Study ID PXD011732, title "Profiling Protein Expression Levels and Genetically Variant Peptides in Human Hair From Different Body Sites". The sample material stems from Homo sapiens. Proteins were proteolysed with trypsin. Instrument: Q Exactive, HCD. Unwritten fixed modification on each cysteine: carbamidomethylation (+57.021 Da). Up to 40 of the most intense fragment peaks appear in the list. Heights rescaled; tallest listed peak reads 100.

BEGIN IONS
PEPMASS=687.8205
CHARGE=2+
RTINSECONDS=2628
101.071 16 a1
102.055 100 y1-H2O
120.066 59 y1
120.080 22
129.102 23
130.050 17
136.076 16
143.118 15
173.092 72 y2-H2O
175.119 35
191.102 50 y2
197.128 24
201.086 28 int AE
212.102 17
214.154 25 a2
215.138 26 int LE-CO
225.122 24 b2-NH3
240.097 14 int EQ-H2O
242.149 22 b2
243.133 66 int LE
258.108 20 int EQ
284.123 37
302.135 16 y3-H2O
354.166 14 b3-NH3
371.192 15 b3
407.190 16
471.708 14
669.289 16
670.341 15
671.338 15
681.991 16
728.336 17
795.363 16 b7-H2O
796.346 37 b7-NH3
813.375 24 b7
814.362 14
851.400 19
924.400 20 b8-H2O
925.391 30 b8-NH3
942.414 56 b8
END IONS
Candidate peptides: {"QLEQENAELEAT": "99%"}
Mods: none | Mass error: -3.3 ppm | Intensity explained: 68% | Bond coverage: 6 of 11 | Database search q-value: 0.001 | Taxon: Homo sapiens | Cleavage: one end was not made by the enzyme | Residues whose order the peaks leave open: Q1-L2, Q4-A7, L9-E10